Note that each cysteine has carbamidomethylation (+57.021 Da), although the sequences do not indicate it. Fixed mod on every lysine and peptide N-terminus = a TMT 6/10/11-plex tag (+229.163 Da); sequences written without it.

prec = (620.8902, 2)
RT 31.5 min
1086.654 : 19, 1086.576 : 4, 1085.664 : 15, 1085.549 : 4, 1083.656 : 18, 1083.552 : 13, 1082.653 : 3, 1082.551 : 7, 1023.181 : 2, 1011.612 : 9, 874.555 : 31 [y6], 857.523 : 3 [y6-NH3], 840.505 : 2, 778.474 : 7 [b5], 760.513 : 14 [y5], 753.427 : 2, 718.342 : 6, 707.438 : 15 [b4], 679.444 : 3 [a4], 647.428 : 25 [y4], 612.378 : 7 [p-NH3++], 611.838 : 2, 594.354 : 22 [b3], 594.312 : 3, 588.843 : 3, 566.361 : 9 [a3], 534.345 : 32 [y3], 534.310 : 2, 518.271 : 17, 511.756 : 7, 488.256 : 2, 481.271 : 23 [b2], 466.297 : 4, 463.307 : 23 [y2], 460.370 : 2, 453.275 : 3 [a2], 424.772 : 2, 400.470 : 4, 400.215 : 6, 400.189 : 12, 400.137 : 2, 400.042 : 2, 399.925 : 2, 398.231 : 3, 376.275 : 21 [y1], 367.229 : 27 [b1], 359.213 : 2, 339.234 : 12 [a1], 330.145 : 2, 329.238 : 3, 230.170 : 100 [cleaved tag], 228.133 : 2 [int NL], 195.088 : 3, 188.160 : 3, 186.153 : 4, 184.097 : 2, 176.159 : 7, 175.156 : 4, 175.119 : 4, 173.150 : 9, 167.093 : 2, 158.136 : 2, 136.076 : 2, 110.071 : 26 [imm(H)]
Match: HNLLASK [99%]
PTMs: only the fixed ones
Molecular formula: C50[13C]8H99N13[15N]2O14
Precursor error: -3.7 ppm
Explained intensity: 64%
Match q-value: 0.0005
From protein: Spectrin beta chain (Sptbn1, A6JQC5)
Species: Rattus norvegicus

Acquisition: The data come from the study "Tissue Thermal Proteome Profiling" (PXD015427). The sample derives from Rattus norvegicus. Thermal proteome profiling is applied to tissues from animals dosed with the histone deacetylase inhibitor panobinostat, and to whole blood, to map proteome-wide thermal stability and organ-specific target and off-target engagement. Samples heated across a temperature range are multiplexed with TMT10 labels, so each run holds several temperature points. The digestion used trypsin. Acquisition: HCD on Q Exactive.